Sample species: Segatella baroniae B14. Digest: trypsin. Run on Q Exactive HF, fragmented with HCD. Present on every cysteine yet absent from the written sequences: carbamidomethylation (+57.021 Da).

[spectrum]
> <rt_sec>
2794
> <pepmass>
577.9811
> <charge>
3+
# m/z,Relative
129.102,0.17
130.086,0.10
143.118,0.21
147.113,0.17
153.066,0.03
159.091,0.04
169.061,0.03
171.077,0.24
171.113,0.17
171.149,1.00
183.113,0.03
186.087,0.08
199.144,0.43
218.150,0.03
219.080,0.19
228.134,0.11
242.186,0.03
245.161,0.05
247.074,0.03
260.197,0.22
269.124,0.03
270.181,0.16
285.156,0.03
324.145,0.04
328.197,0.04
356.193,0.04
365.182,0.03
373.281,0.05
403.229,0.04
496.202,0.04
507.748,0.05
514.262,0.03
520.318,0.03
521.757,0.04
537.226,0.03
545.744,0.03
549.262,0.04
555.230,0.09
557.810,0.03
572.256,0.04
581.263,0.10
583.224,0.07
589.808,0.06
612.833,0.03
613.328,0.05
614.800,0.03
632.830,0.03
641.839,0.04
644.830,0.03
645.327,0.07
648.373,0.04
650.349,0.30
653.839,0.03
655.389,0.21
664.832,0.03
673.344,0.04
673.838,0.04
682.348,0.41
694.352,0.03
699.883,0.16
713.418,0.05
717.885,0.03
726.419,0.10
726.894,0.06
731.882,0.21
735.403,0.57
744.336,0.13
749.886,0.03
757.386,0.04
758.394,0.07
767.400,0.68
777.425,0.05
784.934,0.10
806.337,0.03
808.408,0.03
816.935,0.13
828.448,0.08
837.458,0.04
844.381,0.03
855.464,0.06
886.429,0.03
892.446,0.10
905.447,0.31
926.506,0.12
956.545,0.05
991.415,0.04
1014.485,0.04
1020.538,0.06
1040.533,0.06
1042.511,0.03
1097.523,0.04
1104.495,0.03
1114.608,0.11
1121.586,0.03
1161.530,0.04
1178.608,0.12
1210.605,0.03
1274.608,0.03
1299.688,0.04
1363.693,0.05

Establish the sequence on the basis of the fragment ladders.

The precursor's neutral mass is 1730.921 Da, given m/z 577.9811 and charge 3+.

y ladder from the C-terminus, baseline water + proton = 19.018:
y1 147.113: +128.095 = K
y2 260.197: +113.084 = L/I
y3 373.281: +113.084 = L/I
y4 520.318: +147.037 = M(+15.99)
y5 648.373: +128.055 = Q
y6 777.425: +129.052 = E
y7 892.446: +115.021 = D
y8 1020.538: +128.092 = K
y9 1121.586: +101.048 = T
y10 1178.608: +57.022 = G
y12 1363.693: +185.085 = a gap, perhaps A + N, or G + Q
Interval from the last y ion to the full peptide (MH+): 368.24 = an unread stretch

b ions read from the N-terminal end; the starting point is a proton (1.007):
b2 199.144: +198.137 = a gap consistent with V + V
b3 270.181: +71.037 = A

Joining the ladders at b 270.181 and y 1363.693: 99.06 = V

Combined: [198.137 Da]AV[185.085 Da]GTKDEQM(+15.99)LLK. These steps give only the mass of each gap. Leu and Ile weigh the same, so both are written L.

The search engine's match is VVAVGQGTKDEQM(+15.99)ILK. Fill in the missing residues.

The gap of 198.137 is VV, calculated 198.137.
The gap of 185.085 is GQ, calculated 185.080.
Total: 1730.924 Da calculated, 1730.921 Da from the precursor.

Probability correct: 99%
What each peak is: 129.102: y1-H2O | 130.086: y1-NH3 | 143.118: int. VA-CO | 147.113: y1 | 171.113: int. VA | 171.149: a2 | 186.087: int. GQ | 199.144: b2 | 228.134: int. AVG | 242.186: a3 | 260.197: y2 | 270.181: b3 | 285.156: int. VGQ | 356.193: int. AVGQ | 373.281: y3 | 520.318: y4 | 557.810: y10-CH4SO²⁺ | 589.808: y10²⁺ | 644.830: y11-H2O²⁺ | 645.327: y11-NH3²⁺ | 648.373: y5 | 650.349: y12-CH4SO²⁺ | 653.839: y11²⁺ | 673.344: y12-H2O²⁺ | 673.838: y12-NH3²⁺ | 682.348: y12²⁺ | 699.883: y13-CH4SO²⁺ | 713.418: y6-CH4SO | 731.882: y13²⁺ | 735.403: y14-CH4SO²⁺ | 758.394: y14-H2O²⁺ | 767.400: y14²⁺ | 777.425: y6 | 784.934: y15-CH4SO²⁺ | 816.935: y15²⁺ | 828.448: y7-CH4SO | 892.446: y7 | 956.545: y8-CH4SO | 1020.538: y8 | 1114.608: y10-CH4SO | 1121.586: y9 | 1178.608: y10 | 1299.688: y12-CH4SO | 1363.693: y12
Further peaks fit a co-eluting peptide: DMGSDWHPNYQGQAK, charge 3, m/z 578.58; its peaks: 218.150: y2 | 247.074: b2 | 403.229: y4 | 694.352: y6 | 905.447: y8 | 1042.511: y9